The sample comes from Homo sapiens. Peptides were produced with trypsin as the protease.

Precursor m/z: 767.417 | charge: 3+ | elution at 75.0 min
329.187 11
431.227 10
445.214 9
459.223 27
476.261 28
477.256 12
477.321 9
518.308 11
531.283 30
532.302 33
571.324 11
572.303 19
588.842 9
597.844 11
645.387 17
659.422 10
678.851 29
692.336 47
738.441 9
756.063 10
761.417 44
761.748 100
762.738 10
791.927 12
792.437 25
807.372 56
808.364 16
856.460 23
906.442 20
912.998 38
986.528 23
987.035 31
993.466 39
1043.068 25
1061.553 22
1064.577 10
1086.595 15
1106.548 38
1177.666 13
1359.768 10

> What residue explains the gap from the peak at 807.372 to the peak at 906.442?
The two peaks differ by 99.070; this matches valine (V), residue mass 99.068.

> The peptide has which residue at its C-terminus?
It is arginine (R).

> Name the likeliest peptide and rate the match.
QSLFLELLHILSVDSEGFPR (prob. 99%)

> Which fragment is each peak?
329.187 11 b3
431.227 10 none
445.214 9 y8-17^2
459.223 27 b4-17
476.261 28 y4
477.256 12 none
477.321 9 int(LLHI)
518.308 11 none
531.283 30 none
532.302 33 b9-18^2
571.324 11 b5-18
572.303 19 b5-17
588.842 9 b10-18^2
597.844 11 b10^2
645.387 17 b11-18^2
659.422 10 none
678.851 29 y12^2
692.336 47 y6
738.441 9 b13-18^2
756.063 10 none
761.417 44 prec-18^3
761.748 100 prec-17^3
762.738 10 none
791.927 12 y14^2
792.437 25 none
807.372 56 y7
808.364 16 none
856.460 23 y15^2
906.442 20 y8
912.998 38 b16^2
986.528 23 y17^2
987.035 31 y17^2 13C
993.466 39 y9
1043.068 25 y18^2
1061.553 22 none
1064.577 10 b9-17
1086.595 15 y19^2
1106.548 38 y10
1177.666 13 b10-17
1359.768 10 none

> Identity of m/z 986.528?
The m/z 986.528 peak is y17^2, meaning the last 17 residues (FLELLHILSVDSEGFPR), charge 2+.